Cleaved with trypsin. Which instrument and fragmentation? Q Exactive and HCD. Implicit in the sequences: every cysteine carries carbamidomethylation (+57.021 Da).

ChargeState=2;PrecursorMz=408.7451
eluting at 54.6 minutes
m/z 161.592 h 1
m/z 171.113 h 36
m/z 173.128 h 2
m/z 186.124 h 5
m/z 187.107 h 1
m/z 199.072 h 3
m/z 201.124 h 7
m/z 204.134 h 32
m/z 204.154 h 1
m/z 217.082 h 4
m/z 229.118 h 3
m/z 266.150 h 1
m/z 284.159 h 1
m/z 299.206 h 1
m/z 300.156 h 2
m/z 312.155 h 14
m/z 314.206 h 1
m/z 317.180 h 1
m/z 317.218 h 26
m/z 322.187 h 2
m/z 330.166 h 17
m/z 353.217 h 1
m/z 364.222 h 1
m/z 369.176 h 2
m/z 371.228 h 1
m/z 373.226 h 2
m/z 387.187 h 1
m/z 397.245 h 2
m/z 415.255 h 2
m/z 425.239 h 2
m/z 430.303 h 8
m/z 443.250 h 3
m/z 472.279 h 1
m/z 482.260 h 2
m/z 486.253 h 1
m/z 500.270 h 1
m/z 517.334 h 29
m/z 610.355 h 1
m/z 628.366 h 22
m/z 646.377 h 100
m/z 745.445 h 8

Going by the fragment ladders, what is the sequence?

At charge 2+, a precursor m/z of 408.7451 gives a neutral mass of 815.476 Da.

Reading from the C-terminal end, the y series starts at water plus a proton (19.018):
y2 204.134: +185.116 = a gap that may be G + K (this step gives no order)
y3 317.218: +113.084 = L/I
y4 430.303: +113.085 = L/I
y5 517.334: +87.031 = S
y6 646.377: +129.043 = E
y7 745.445: +99.068 = V
Delta mass, final y ion to intact peptide (MH+): 71.04 = A

b ladder, read from the N-terminal end, beginning with a proton (1.007):
b2 171.113: +170.106 = a gap that may be A + V, or G + L/I (this step gives no order)
b3 300.156: +129.043 = E
b4 387.187: +87.031 = S
b5 500.270: +113.083 = L/I
Spacing between the final b ion and MH+ minus water: 298.20 = an unread stretch

What the steps support is AVESLL<185.116>; they leave the rest open. Leu and Ile weigh the same, so both are written L.

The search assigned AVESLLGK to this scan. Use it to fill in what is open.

GK accounts for the 185.116 gap (calc. 185.116).
Calculated mass 815.475 Da; observed 815.476 Da.

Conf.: 0.99
Peak identities: b2 171.113, int SL-CO 173.128, y2-H2O 186.124, y2-NH3 187.107, int ES-H2O 199.072, int SL 201.124, y2 204.134, int ES 217.082, int VE 229.118, y3-H2O 299.206, b3 300.156, int ESL-H2O 312.155, int SLL 314.206, y3 317.218, int ESL 330.166, y7-H2O++ 364.222, b4-H2O 369.176, int SLLG 371.228, y7++ 373.226, b4 387.187, y4 430.303, int ESLL 443.250, a5 472.279, b5-H2O 482.260, b5 500.270, y5 517.334, y6-H2O 628.366, y6 646.377, y7 745.445